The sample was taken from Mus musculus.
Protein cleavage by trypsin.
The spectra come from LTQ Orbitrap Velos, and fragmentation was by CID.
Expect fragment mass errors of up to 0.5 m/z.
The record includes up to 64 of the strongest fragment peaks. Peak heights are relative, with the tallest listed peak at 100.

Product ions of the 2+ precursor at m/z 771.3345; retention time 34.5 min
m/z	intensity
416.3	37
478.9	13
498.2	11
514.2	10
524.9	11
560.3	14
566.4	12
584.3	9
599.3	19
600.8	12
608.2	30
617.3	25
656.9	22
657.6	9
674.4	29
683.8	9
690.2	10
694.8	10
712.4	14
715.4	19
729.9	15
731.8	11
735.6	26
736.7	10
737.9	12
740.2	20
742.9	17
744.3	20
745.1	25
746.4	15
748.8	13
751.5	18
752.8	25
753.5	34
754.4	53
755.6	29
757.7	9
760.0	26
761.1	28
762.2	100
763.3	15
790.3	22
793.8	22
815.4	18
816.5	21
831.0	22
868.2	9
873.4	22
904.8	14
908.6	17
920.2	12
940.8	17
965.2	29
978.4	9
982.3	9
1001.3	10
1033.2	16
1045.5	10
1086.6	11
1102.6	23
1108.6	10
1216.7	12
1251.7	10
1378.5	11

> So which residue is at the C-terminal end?
Lysine [K].

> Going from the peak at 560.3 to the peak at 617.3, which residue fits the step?
Spacing 57.0 -> glycine (G), residue mass 57.0.

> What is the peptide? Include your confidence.
YYGGGGGGGAAGGGSPGDK, probability 99%

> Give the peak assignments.
416.3 y4+, 560.3 y6+, 617.3 y7+, 674.4 y8+, 816.5 y10+, 873.4 y11+, 498.2 b5+, 584.3 a7+, 599.3 y7-H2O+ or y17-H2O++, 762.2 precursor-H2O++

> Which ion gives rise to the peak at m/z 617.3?
It is y7+ at m/z 617.3: the last 7 residues (GGSPGDK), charge 1+.